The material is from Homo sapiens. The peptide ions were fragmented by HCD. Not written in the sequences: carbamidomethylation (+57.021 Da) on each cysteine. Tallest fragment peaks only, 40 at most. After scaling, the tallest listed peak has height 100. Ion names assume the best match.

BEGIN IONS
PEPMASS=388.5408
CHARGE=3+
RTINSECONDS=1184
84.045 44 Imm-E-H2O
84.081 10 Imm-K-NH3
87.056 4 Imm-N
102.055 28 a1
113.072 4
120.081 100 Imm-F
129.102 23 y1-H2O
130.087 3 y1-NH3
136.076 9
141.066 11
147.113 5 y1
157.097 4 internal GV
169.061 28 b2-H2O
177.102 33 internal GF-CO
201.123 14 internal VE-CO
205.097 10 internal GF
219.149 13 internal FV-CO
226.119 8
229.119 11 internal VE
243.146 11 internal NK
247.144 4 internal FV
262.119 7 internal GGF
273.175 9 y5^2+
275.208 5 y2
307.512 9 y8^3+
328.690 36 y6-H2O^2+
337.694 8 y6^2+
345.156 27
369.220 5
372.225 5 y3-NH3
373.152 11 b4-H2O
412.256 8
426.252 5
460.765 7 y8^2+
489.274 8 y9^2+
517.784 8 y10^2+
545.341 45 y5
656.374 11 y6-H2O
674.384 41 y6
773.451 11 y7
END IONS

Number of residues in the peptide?
11 amino acid residues.

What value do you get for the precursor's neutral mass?
1162.601 Da, where the mass equals 3 times (m/z − 1.00728).

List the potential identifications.
EGGFVEGVNKK, 0.99